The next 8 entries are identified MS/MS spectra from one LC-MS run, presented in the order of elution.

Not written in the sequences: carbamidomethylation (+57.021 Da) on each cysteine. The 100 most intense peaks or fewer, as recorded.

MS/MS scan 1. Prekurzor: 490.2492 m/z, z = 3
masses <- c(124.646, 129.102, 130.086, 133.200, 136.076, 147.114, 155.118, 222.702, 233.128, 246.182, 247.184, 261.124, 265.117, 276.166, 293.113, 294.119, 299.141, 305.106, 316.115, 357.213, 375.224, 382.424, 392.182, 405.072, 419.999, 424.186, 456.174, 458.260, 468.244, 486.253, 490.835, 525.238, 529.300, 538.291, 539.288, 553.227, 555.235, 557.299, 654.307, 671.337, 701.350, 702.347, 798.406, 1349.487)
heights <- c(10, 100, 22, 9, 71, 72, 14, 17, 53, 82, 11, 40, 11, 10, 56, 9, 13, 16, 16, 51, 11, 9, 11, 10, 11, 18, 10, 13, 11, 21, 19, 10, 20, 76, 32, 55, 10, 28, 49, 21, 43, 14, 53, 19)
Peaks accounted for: y1 147.114, y2 246.182, y3 375.224, y4 538.291, y5 701.350, y6 798.406, b3 357.213, b4 486.253, b5 557.299, b6 671.337, y1-H2O 129.102, y1-NH3 130.086, b4-H2O 468.244, b6-NH3 654.307, a4 458.260, a5 529.300, int(PY-CO) 233.128, int(PY) 261.124, int(YE-CO) 265.117, int(YE) 293.113, int(DEA) 316.115, int(YEV) 392.182, int(PYY) 424.186, int(YYE) 456.174, int(PYYE) 553.227, Y immonium 136.076, y2 13C 247.184, int(YE) 13C 294.119, y5 13C 702.347
Best candidate: KIDEANPYYEVK
Probability: 99%
Precursor mass error: +0.8 ppm

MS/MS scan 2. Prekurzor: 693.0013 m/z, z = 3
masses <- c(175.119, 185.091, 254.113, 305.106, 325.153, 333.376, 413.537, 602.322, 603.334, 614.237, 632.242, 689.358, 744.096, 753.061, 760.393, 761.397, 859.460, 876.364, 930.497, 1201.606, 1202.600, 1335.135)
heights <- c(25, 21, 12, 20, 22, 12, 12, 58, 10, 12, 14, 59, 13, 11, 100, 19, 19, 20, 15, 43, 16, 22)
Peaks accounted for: y1 175.119, y6 602.322, y7 689.358, y8 760.393, y9 859.460, y10 930.497, y13 1201.606, b6 632.242, b8 876.364, b6-H2O 614.237, int(PS) 185.091, y8 13C 761.397, y13 13C 1202.600
Best candidate: ETADTNPFPSSAVASPTTAGR
Probability: 90%
Precursor mass error: +2.9 ppm

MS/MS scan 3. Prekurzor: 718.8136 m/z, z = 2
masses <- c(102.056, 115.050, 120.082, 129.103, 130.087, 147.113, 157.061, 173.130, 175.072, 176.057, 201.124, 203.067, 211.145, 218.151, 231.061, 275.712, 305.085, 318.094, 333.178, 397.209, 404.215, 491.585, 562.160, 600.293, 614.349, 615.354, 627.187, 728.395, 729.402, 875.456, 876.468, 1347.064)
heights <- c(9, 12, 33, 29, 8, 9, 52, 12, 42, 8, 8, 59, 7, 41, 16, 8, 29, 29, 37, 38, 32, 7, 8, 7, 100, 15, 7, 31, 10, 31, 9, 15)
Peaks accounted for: y1 147.113, y2 218.151, y3 333.178, y4 404.215, y6 614.349, y7 728.395, y8 875.456, b2 203.067, b3 318.094, b5 562.160, y1-H2O 129.103, y1-NH3 130.087, y2-NH3 201.124, a2 175.072, int(PL) 211.145, int(DD) 231.061, int(PLAD) 397.209, E immonium 102.056, F immonium 120.082, y6 13C 615.354, y7 13C 729.402
Best candidate: SDDDEFNPLADAK
Probability: 99%
Precursor mass error: +1.6 ppm

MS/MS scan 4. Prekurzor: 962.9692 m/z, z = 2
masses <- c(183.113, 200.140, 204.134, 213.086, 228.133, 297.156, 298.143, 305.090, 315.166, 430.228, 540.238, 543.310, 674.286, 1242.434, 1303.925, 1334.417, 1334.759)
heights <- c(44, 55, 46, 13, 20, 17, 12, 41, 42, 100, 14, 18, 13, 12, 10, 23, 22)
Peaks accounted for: y2 204.134, y4 430.228, y5 543.310, b2 228.133, b3 315.166, b3-H2O 297.156, b3-NH3 298.143, a2 200.140, int(PD) 213.086
Best candidate: QVSPDTNTYTFQLPEGK
Probability: 90%
Precursor mass error: +1.3 ppm

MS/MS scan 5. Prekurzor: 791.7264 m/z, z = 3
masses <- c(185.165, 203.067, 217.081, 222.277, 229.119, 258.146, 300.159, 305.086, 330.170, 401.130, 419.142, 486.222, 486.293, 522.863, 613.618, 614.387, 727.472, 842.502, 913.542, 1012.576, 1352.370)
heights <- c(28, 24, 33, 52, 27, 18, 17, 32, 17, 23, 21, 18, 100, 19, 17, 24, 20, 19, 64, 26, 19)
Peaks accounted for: y4 486.293, y5 614.387, y6 727.472, y7 842.502, y8 913.542, b2 203.067, b4 419.142, y2-H2O 258.146, b4-H2O 401.130, int(SE) 217.081, int(LD) 229.119
Best candidate: SDSELVLDEDEEVADIKPLEK
Probability: 90%
Precursor mass error: +3.8 ppm

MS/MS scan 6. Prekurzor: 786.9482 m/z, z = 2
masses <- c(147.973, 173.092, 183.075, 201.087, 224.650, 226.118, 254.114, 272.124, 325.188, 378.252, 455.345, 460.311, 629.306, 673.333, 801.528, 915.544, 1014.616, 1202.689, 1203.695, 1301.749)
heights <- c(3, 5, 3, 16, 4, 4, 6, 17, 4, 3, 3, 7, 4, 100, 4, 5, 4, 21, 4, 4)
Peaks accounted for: y4 460.311, y8 915.544, y9 1014.616, y11 1202.689, y12 1301.749, b2 201.087, b3 272.124, b2-H2O 183.075, b3-H2O 254.114, a2 173.092, y11 13C 1203.695
Best candidate: EAAVSTVNLLDTIVK
Probability: 90%
Precursor mass error: +3.1 ppm

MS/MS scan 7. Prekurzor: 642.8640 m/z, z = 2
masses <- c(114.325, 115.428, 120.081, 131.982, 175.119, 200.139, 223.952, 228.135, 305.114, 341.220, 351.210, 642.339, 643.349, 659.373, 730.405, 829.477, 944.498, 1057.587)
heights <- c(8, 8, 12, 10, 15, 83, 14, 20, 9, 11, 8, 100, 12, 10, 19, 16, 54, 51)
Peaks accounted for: y1 175.119, y5 659.373, y6 730.405, y7 829.477, y8 944.498, y9 1057.587, b2 228.135, b3 341.220, a2 200.139
Best candidate: NLLDVAEILER
Probability: 99%
Precursor mass error: +3.8 ppm

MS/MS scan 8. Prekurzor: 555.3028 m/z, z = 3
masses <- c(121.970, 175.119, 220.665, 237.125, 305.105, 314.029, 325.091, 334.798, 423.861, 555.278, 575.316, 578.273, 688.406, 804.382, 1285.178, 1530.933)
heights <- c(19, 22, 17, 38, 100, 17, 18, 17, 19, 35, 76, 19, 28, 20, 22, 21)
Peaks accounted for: y1 175.119, y5 575.316, y6 688.406, b5 578.273, a2 237.125
Best candidate: TYAIEIADVLATVER
Probability: 90%
Precursor mass error: +2.2 ppm

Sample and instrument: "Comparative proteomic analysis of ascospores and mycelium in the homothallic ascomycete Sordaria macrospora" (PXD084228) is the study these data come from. Sample species: Sordaria macrospora. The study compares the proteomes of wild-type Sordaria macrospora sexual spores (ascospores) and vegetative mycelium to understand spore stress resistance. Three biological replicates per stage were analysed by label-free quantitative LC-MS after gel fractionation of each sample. Mycelium (liquid SWG, 4 days) or ascospores (solid SWG, 9-12 days) ground in liquid nitrogen, lysed; 12% SDS-PAGE lanes cut into 6 slices, in-gel digestion, C18 STAGE tips; nanoLC C18 on Q Exactive HF, data-dependent top-10 HCD. The sample: genotype: wild type; medium: SWG medium. The enzyme used for digestion was trypsin. Fragmentation by HCD; spectra measured on Q Exactive HF.